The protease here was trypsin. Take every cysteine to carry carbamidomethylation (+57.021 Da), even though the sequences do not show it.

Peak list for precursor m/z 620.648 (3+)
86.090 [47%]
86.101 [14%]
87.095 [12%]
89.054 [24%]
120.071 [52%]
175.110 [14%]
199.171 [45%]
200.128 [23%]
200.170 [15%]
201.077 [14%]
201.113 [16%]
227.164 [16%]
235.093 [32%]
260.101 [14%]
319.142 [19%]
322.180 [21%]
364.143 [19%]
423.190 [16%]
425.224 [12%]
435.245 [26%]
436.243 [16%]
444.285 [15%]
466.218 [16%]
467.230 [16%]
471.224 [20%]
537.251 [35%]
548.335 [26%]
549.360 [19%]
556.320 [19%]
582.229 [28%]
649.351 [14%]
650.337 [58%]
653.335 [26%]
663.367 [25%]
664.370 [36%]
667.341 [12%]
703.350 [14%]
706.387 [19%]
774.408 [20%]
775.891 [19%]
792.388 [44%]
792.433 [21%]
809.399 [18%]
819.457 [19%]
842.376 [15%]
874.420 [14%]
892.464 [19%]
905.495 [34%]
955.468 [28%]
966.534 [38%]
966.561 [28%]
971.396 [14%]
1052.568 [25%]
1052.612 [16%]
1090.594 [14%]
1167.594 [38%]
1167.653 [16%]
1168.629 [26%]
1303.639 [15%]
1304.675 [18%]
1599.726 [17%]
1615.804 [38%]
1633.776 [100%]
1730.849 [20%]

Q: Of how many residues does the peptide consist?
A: 15 residues in total.

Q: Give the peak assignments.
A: 322.180 -> y2 | 663.367 -> y5 | 792.433 -> y6 | 905.495 -> y7 | 1052.568 -> y8 | 1167.594 -> y9 | 1304.675 -> y10 | 703.350 -> y11++ | 1633.776 -> y13 | 955.468 -> b8 | 774.408 -> y6-H2O | 1615.804 -> y13-H2O

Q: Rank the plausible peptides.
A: LLNNTHDFLEDLIFR
Estimated confidence: 99%

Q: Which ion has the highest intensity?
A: The ion y13 accounts for m/z 1633.776: the last 13 residues (NNTHDFLEDLIFR), charge 1+.

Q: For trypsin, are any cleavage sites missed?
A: Missed cleavages: none.

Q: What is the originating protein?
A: Type IV secretion system apparatus protein CagM (cagM, A0AB37UXI4, Helicobacter pylori), residues 50 to 64; the same sequence is also encoded elsewhere (other genes: 6).